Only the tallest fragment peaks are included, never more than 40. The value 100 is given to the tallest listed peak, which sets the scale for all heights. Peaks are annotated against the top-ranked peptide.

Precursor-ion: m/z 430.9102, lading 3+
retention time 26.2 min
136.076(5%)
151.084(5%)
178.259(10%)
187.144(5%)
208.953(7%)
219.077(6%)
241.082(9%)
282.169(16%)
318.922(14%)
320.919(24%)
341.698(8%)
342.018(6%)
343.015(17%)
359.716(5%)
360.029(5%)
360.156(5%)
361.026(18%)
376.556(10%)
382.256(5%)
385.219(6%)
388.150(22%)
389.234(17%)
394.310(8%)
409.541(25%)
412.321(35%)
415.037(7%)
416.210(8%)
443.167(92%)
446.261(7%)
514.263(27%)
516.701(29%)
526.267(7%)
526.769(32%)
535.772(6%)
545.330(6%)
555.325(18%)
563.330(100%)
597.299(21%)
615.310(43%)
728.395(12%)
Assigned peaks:
  563.330 y4
  282.169 y4²⁺
  389.234 y6²⁺ +TL
  385.219 b3 +REV
  514.263 b4 +E
  615.310 b5 +T
  728.395 b6 +L
  555.325 b9²⁺ +PRK
  597.299 b5-H2O
  382.256 internal PRK
  136.076 Imm-Y
Sequence: REVETLPRKY
Confidence: 99%
Runners-up: none
Mods: none; Formula: C57H95N17O17; Precursor error: -0.3 ppm; Explained intensity: 38%; Cleavages seen: 5 of 9; Protein: Utrophin (UTRN, P46939); Residues: 264-273; Species: Homo sapiens; Measured neutral mass: 1289.709 Da; Residues the ladder does not order: R1-V3, P7-K9

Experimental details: Material from Homo sapiens was analysed. Sample details: material: brain tumor tissue; clinical group: medulloblastoma; extract: HLA class I immunoprecipitation (W6/32). Which protease was used? None; the peptides were measured undigested. Acquired on Orbitrap Fusion Lumos with CID.